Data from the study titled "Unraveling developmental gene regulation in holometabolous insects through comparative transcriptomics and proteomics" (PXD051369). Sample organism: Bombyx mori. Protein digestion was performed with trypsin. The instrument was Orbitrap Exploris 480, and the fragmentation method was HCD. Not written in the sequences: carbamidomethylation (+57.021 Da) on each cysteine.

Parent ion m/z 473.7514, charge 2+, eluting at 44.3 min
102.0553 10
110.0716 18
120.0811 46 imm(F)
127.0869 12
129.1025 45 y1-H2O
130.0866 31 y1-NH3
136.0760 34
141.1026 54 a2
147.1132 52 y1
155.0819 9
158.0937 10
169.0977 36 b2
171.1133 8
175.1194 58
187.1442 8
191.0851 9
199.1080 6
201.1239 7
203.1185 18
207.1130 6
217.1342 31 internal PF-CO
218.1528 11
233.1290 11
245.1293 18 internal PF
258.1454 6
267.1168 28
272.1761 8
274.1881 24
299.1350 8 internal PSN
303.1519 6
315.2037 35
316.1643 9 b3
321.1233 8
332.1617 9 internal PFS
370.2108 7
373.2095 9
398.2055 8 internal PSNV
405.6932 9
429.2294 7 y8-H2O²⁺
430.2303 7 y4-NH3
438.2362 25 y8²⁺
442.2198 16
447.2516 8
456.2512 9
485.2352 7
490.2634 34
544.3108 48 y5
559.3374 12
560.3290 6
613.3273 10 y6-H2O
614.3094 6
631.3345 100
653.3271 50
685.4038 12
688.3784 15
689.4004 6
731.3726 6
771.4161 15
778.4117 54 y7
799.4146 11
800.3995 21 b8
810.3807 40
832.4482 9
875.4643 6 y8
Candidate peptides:
1. APFSPSNVK	0.90
Mods: none; Theoretical neutral mass: 945.4920 Da; Backbone bonds with an ion: 5 of 8; Measured neutral mass: 945.488 Da; Residues whose order the peaks leave open: P5-V8